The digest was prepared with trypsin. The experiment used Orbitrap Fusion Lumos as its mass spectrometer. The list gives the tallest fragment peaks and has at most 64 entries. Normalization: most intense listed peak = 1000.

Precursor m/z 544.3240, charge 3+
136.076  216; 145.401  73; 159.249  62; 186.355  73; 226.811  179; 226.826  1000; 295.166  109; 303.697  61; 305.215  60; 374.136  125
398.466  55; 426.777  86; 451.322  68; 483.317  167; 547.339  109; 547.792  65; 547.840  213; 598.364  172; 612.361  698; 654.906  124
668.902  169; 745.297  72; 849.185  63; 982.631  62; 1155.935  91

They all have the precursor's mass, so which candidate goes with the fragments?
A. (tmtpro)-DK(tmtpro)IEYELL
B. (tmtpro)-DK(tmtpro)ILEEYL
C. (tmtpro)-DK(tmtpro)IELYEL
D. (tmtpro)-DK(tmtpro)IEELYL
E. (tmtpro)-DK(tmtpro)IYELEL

(D)

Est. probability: 95%
Marked peaks: Y immonium (136.076), y2 (295.166), whole tag (305.215), b2^2 (426.777), b3^2 (483.317), b4^2 (547.840), b5^2 (612.361), b6^2 (668.902)